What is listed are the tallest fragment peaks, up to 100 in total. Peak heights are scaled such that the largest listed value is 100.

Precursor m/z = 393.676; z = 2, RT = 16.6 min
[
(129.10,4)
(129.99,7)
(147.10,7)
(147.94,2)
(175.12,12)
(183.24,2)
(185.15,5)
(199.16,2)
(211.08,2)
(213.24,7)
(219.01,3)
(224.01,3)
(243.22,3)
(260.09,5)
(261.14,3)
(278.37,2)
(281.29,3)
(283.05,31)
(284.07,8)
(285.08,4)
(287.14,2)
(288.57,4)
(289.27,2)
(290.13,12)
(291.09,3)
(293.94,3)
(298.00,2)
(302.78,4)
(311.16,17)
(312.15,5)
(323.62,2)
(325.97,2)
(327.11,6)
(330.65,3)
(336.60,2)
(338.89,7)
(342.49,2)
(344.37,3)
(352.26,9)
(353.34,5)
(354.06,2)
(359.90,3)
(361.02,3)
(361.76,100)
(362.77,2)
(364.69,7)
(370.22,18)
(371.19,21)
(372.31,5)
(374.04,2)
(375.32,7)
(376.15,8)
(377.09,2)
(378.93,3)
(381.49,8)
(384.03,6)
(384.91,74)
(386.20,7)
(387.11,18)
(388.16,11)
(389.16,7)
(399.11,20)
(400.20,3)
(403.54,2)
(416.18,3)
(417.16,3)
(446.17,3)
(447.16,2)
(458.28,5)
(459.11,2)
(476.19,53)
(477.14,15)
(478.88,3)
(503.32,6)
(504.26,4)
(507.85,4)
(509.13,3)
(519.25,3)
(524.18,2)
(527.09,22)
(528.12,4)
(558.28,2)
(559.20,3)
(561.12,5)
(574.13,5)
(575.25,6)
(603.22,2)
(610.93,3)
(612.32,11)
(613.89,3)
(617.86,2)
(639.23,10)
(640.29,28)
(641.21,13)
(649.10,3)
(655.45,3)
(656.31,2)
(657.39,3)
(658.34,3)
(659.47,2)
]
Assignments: {"y4": 399.11, "y5 +Q": 527.09, "b2 +QM": 260.09, "b6": 639.23, "y6-H2O": 640.29, "b3-H2O": 370.22, "b3-NH3": 371.19, "precursor-H2O(2+)": 384.91, "b3-NH3 13C": 372.31, "y4 13C": 400.20, "y5 13C": 528.12, "y6-H2O 13C": 641.21}
Shortlist:
1. QMQPPGE (0.80)

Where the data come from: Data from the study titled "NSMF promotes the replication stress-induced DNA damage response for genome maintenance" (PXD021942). Sample from Homo sapiens. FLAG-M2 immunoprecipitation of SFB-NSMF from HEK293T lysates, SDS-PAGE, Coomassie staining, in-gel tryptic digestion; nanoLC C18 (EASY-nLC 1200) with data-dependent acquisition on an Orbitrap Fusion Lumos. The sample: strain: HEK293T; material: cell lysate; extract: FLAG-M2 immunoprecipitation, in-gel digest. enzyme=trypsin. Instrument: Orbitrap Fusion Lumos (fragmentation by CID). Fragment tolerance: 0.5 m/z.